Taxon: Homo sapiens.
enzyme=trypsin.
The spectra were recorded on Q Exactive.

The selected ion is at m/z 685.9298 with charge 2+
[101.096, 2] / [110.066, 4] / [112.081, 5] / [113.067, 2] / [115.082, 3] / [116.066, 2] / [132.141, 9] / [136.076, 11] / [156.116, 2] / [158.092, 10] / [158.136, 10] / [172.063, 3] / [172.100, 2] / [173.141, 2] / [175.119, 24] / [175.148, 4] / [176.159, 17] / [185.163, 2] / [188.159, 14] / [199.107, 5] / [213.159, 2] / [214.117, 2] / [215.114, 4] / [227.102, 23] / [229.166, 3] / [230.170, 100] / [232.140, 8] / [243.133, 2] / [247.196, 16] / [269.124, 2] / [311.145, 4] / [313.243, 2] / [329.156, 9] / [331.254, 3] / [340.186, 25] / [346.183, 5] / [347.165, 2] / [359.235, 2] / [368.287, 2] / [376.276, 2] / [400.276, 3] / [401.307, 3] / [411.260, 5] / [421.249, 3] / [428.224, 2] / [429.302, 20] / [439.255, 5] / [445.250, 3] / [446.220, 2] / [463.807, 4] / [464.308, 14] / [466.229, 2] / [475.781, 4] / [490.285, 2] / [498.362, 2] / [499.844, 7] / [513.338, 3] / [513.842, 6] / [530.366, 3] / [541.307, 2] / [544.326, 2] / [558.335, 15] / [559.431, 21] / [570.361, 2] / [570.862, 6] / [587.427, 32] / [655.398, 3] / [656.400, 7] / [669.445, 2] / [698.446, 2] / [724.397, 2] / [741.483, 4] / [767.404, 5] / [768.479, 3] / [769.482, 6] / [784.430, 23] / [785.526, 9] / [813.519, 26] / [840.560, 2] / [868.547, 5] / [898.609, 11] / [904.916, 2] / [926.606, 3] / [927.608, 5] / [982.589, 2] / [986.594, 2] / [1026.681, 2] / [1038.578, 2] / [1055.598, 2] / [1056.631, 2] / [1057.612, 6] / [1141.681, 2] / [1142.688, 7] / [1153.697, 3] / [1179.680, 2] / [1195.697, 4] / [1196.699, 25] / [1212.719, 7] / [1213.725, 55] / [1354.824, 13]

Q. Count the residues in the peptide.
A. Residue count: 8.

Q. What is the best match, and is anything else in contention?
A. [+229.1629]-K[+229.1629]PELVNGR
Probability correct: 99%
Runners-up: none found

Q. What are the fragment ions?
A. y1-NH3 (158.092), y1 (175.119), y2-NH3 (215.114), whole tag (230.170), y2 (232.140), y3-NH3 (329.156), internal PEL (340.186), y3 (346.183), y4-NH3 (428.224), internal PELV (439.255), y4 (445.250), b4(2+) (463.807), b5(2+) (513.338), y5-NH3 (541.307), y5 (558.335), a1 (559.431), b6(2+) (570.361), b1 (587.427), y7-NH3 (767.404), y7 (784.430), a3 (785.526), b3 (813.519), a4 (898.609), b4 (926.606)

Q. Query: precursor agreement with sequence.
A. A theoretical m/z of 685.9296 puts the error at +0.2 ppm.

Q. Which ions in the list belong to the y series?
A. y1, y2, y3, y4, y5 and y7.

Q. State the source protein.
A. C4b-binding protein alpha chain (C4BPA, P04003), residues 486 to 493.